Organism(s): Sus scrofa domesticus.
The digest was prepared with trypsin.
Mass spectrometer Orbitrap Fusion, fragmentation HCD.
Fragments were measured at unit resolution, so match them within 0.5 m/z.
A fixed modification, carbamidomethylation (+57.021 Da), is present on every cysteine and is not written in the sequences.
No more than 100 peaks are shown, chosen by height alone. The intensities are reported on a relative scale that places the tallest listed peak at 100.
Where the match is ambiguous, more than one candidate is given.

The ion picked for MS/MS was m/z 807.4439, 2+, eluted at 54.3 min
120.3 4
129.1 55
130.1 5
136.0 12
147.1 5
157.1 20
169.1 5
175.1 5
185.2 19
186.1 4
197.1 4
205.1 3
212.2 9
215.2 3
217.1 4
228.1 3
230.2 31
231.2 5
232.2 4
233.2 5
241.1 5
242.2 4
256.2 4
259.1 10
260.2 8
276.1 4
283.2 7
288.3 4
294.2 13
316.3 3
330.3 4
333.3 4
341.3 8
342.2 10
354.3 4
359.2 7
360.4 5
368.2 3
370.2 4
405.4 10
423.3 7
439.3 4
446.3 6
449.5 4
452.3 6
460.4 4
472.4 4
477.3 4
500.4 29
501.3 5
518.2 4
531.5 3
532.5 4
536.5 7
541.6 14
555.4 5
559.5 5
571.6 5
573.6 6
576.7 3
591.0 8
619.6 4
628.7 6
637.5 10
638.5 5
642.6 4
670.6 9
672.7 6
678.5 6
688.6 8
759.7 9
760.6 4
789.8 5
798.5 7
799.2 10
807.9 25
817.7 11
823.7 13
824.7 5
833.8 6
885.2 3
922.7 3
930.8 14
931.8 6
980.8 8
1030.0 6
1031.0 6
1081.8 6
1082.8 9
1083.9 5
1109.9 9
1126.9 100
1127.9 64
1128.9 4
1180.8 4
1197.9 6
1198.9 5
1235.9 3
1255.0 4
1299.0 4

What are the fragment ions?
  333.3 y3
  446.3 y4
  559.5 y5
  688.6 y6
  817.7 y7
  930.8 y8
  1126.9 y10
  1255.0 y11
  259.1 b2
  360.4 b3
  541.6 y5-H2O
  670.6 y6-H2O
  1109.9 y10-NH3
  342.2 b3-H2O
  460.4 a4
  931.8 y8 iso1
  1127.9 y10 iso1

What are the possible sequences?
EETKPVLEELISAR
Estimated probability: 0.99

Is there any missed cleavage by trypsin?
Zero missed sites.

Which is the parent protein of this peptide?
Cation-transporting ATPase (ATP13A5, A0A4X1UAN8), residues 731 to 744; the same sequence is also encoded elsewhere (other genes: 20).

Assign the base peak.
The peak at m/z 1126.9 is assigned to y10, which represents the last 10 residues (PVLEELISAR), charge 1+.